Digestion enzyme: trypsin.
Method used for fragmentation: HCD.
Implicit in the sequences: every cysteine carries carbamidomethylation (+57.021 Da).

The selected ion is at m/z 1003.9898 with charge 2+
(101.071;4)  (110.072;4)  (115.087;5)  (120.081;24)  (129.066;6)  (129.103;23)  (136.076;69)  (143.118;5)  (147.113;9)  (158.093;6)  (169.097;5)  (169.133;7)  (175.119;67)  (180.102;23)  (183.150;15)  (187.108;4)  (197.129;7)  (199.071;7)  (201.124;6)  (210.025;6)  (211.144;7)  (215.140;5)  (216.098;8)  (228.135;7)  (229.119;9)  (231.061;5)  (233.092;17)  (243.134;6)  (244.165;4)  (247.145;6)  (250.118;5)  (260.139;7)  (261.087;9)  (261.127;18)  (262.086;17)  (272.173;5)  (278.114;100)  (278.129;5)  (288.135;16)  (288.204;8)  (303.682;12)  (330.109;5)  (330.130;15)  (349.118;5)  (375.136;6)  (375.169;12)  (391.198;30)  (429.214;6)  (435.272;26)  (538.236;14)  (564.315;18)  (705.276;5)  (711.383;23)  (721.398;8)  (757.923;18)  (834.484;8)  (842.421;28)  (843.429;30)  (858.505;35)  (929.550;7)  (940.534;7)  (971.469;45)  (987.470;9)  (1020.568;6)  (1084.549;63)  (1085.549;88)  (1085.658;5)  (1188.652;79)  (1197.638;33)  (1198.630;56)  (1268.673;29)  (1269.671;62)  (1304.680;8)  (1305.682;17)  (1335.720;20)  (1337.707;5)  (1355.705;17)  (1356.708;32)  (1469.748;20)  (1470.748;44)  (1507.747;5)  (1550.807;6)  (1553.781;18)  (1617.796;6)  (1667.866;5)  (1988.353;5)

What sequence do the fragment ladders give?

From precursor m/z 1003.9898 and charge 2+, the neutral mass comes to 2005.965 Da.

y series read C-terminus first; origin at water plus a proton (19.018):
y1 175.119: +156.101 = R
y2 288.204: +113.085 = L/I
y3 435.272: +147.068 = F
y4 564.315: +129.043 = E
y5 711.383: +147.068 = F
y6 842.421: +131.038 = M
y7 971.469: +129.048 = E
y8 1084.549: +113.080 = L/I
y9 1197.638: +113.089 = L/I
y10 1268.673: +71.035 = A
y11 1355.705: +87.032 = S
y12 1469.748: +114.043 = N
Last y ion to whole peptide (MH+): 537.22 = a gap that this step does not resolve

b ions in order from the N-terminus, measured from a proton (1.007):
b2 278.114: +277.107 = a gap (could be N + Y, in either order)
b3 391.198: +113.084 = L/I
b4 538.236: +147.038 = M(+15.99)

Putting the steps together: [277.107]LM(+15.99)NSALLEMFEFLR. This is not a full sequence. L stands for leucine or isoleucine, which have the same mass.

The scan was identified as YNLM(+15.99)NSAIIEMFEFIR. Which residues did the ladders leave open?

YN weighs 277.106, for the gap of 277.107.
Peptide mass: 2005.964 Da (calculated).

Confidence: very strong
Fragment matches: 175.119: y1, 288.204: y2, 435.272: y3, 564.315: y4, 711.383: y5, 842.421: y6, 971.469: y7, 1084.549: y8, 1197.638: y9, 1268.673: y10, 1355.705: y11, 1469.748: y12, 278.114: b2, 391.198: b3, 538.236: b4, 158.093: y1-NH3, 261.087: b2-NH3, 250.118: a2, 215.140: internal IE-CO, 228.135: internal NL, 243.134: internal IE, 261.127: internal LM(+15.99), 262.086: internal M(+15.99)N, 349.118: internal M(+15.99)NS, 375.169: internal NLM(+15.99), 120.081: immonium F, 136.076: immonium Y, 843.429: y6 isotope